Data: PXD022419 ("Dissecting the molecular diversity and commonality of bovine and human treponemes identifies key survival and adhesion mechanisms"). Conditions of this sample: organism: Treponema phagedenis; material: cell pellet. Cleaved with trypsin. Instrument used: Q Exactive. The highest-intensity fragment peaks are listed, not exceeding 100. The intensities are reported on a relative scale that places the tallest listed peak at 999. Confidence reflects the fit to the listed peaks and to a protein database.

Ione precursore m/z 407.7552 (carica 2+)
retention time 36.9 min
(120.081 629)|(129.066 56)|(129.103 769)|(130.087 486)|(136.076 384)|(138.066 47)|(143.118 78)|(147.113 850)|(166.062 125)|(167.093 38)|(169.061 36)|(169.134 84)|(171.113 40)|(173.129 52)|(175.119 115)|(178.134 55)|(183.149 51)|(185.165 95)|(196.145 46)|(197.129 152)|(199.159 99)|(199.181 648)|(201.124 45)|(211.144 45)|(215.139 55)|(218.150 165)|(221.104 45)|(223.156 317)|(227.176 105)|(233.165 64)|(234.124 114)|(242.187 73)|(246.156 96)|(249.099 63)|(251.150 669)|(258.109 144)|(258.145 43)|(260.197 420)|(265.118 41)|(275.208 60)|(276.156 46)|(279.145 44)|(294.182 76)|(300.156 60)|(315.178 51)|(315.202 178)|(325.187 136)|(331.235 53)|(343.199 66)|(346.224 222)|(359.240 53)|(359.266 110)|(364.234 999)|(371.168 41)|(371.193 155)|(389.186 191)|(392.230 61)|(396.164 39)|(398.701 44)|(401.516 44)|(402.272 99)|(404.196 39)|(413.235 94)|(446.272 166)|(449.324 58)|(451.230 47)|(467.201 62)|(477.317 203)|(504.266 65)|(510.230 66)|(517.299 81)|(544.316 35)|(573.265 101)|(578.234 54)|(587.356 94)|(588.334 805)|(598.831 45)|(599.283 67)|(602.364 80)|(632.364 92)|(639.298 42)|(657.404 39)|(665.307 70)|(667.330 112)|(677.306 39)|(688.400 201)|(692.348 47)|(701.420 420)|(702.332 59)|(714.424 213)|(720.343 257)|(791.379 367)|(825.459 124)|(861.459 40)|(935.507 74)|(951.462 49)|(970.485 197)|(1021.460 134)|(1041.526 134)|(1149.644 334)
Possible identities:
1. ILADAIAK: 0.50
2. IIADAIAK: 0.50
Neutral mass: 813.496 Da
Fragment annotation, assuming the first: 147.113 y1, 218.150 y2, 331.235 y3, 402.272 y4, 517.299 y5, 588.334 y6, 701.420 y7, 227.176 b2, 413.235 b4, 129.103 y1-H2O, 130.087 y1-NH3, 201.124 y2-NH3, 199.181 a2, 258.109 ADA internal, 300.156 LAD internal, 371.193 LADA internal
Probable co-eluting peptide: LIHLPVQHGSNAVLK, 4+, precursor 407.24. Ions: 260.197 y2, 359.266 y3, 364.234 b3, 477.317 b4, 688.400 y7, 825.459 y8, 1149.644 y11